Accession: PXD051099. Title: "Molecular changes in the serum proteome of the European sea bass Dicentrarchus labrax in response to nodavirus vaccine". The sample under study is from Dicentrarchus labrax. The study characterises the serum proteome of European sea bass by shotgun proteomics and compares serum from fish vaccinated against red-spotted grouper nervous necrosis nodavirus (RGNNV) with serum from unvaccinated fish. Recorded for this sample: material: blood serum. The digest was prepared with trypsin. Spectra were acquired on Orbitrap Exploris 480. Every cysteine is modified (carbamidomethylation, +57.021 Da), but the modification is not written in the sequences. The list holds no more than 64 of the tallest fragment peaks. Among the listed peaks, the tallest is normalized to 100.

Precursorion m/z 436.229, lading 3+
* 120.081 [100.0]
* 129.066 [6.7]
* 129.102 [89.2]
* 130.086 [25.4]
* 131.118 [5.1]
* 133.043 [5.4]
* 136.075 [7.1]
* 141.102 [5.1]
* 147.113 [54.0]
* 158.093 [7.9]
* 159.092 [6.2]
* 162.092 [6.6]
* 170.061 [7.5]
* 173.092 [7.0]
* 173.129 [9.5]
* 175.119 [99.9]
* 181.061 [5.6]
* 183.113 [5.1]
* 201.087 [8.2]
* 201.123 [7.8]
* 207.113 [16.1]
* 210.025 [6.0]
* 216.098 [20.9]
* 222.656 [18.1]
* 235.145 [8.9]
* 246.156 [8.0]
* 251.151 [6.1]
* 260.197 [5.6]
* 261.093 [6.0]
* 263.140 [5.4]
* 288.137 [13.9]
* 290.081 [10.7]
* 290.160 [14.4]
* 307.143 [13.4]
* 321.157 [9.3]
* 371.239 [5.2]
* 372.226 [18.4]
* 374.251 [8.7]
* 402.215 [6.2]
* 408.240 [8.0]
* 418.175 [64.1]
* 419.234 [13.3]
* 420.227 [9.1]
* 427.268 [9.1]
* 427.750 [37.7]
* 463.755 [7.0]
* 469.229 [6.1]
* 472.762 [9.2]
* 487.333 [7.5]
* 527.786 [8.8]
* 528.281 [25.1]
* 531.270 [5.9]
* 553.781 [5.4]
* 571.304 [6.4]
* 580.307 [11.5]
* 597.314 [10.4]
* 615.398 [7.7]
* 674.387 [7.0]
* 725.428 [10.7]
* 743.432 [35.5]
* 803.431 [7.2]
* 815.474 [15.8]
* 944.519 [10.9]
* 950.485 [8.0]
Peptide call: FSQEAEQLKAR
Assignment confidence: 0.99
PTMs: none | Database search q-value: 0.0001 | Observed mass: 1305.665 Da | Order not shown by the fragments: S2-Q3, A5-E6
Peak identities:
mz,ion
120.081,Imm-F
158.093,y1-NH3
175.119,y1
207.113,a2
246.156,y2
374.251,y3
408.240,y7(2+)
463.755,y8-H2O(2+)
472.762,y8(2+)
487.333,y4
527.786,y9-H2O(2+)
528.281,y9-NH3(2+)
531.270,b9(2+)
571.304,y10-H2O(2+)
580.307,y10(2+)
615.398,y5
815.474,y7
944.519,y8